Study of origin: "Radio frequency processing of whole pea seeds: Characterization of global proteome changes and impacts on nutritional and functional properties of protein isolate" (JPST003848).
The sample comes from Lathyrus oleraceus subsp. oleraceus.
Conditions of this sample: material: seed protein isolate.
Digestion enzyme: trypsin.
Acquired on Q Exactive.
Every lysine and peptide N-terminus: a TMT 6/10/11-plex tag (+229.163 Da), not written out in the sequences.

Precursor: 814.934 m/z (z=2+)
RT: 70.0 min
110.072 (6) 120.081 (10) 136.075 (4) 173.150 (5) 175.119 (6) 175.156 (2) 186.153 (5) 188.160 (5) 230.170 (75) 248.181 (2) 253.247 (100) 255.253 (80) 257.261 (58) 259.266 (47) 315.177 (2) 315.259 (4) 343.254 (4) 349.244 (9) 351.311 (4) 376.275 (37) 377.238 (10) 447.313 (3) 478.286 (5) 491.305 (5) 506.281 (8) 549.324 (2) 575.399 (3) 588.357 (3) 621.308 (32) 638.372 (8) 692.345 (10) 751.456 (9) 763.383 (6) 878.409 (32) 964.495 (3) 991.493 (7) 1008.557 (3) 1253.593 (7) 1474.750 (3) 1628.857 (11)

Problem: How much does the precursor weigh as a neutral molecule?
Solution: Neutral mass: 1627.853 Da; formula: (m/z − 1.00728) × 2.

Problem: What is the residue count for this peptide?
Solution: Peptide length = 10 residues.

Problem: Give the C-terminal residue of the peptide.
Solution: Lysine (K)

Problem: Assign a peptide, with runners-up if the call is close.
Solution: FEDAADLFDK, near certain, 99%

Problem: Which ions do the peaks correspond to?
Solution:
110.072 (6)[unassigned] 120.081 (10)[immonium F] 136.075 (4)[unassigned] 173.150 (5)[unassigned] 175.119 (6)[unassigned] 175.156 (2)[unassigned] 186.153 (5)[unassigned] 188.160 (5)[unassigned] 230.170 (75)[whole tag] 248.181 (2)[unassigned] 253.247 (100)[unassigned] 255.253 (80)[unassigned] 257.261 (58)[unassigned] 259.266 (47)[unassigned] 315.177 (2)[unassigned] 315.259 (4)[unassigned] 343.254 (4)[unassigned] 349.244 (9)[a(1)] 351.311 (4)[unassigned] 376.275 (37)[y(1)] 377.238 (10)[b(1)] 447.313 (3)[unassigned] 478.286 (5)[a(2)] 491.305 (5)[y(2)] 506.281 (8)[b(2)] 549.324 (2)[unassigned] 575.399 (3)[unassigned] 588.357 (3)[unassigned] 621.308 (32)[b(3)] 638.372 (8)[y(3)] 692.345 (10)[b(4)] 751.456 (9)[y(4)] 763.383 (6)[b(5)] 878.409 (32)[b(6)] 964.495 (3)[unassigned] 991.493 (7)[b(7)] 1008.557 (3)[y(7)] 1253.593 (7)[b(9)] 1474.750 (3)[unassigned] 1628.857 (11)[precursor]